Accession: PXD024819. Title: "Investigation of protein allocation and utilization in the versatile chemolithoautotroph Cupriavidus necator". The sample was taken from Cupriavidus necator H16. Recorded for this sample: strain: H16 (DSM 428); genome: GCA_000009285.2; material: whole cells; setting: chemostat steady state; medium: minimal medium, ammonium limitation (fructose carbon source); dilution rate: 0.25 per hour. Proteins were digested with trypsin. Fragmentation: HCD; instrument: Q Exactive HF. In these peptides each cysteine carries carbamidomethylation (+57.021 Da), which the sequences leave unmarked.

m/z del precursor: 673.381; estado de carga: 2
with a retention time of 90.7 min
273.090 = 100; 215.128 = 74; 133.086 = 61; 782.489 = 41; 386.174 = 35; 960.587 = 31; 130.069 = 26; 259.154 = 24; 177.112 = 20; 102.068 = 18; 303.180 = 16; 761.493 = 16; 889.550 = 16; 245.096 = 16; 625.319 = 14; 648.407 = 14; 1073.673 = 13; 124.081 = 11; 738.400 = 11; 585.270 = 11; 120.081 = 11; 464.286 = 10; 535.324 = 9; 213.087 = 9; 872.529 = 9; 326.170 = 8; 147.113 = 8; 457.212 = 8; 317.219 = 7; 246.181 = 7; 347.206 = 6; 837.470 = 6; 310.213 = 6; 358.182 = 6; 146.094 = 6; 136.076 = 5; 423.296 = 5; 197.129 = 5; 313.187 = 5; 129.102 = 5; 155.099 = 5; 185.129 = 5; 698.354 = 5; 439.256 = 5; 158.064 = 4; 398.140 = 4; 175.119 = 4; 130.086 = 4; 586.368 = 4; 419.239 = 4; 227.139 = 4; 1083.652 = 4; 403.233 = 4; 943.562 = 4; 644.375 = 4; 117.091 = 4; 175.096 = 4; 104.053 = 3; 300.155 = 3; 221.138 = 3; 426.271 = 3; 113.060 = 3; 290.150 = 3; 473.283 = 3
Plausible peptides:
  [Delta:H(2)C(2)]-MDIAQLLAFAVK, 90%
PTMs: an acetaldehyde adduct on the N-terminus | Share of listed intensity explained: 50% | Bond coverage: 11 of 11 | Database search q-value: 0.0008 | Protein match: Type IV pilus twitching motility protein PilT (pilT, Q0K742) | Position in protein: 1-12 | Protein's organism: Cupriavidus necator | Precursor neutral mass: 1344.747 Da | Order not shown by the fragments: none
What each peak is: 104.053 -> imm M | 120.081 -> imm F | 129.102 -> y1-H2O | 130.069 -> a1 | 130.086 -> y1-NH3 | 147.113 -> y1 | 158.064 -> b1 | 185.129 -> int IA | 245.096 -> a2 | 246.181 -> y2 | 273.090 -> b2 | 290.150 -> int AFA | 300.155 -> int DIA | 313.187 -> int IAQ | 317.219 -> y3 | 358.182 -> a3 | 386.174 -> b3 | 403.233 -> int LAFA | 426.271 -> int IAQL | 457.212 -> b4 | 464.286 -> y4 | 535.324 -> y5 | 585.270 -> b5 | 648.407 -> y6 | 698.354 -> b6 | 761.493 -> y7 | 872.529 -> y8-NH3 | 889.550 -> y8 | 943.562 -> y9-NH3 | 960.587 -> y9 | 1073.673 -> y10